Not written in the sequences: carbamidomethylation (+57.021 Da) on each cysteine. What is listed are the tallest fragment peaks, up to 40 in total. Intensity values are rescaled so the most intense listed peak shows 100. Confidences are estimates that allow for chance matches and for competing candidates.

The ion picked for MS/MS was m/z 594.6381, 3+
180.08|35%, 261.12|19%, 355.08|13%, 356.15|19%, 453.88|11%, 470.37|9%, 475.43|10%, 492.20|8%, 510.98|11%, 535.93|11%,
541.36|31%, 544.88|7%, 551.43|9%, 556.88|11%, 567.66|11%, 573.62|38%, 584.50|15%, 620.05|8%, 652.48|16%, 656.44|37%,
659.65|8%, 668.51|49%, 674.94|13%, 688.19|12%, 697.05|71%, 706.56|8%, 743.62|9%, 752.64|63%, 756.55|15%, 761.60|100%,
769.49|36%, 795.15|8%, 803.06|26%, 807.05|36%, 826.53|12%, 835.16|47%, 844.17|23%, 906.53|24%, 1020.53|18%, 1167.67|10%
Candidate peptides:
  IM(ox)EGPAFNHLDAPVVR (0.99)
Calculated mass: 1780.8930 Da
Bond coverage: 12 of 15
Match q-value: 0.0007
Organism: Pogona vitticeps
Observed mass: 1780.892 Da
Residues the ladder does not order: P13-R16
What each peak is:
761.60,y14^2
697.05,y13^2
668.51,y12^2
835.16,y15^2
656.44,y6
769.49,y7
541.36,y5
906.53,y8
261.12,b2
356.15,y3-NH3
1020.53,y9
584.50,y10^2
510.98,y9^2
453.88,y8^2
1167.67,y10
470.37,y4
620.05,y11^2
659.65,y12-H2O^2

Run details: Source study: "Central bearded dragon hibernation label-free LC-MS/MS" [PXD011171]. Organism(s): Pogona vitticeps. Proteins were cut into peptides with trypsin. Instrument: Orbitrap Fusion Lumos. Fragment m/z values are accurate only to about 0.5.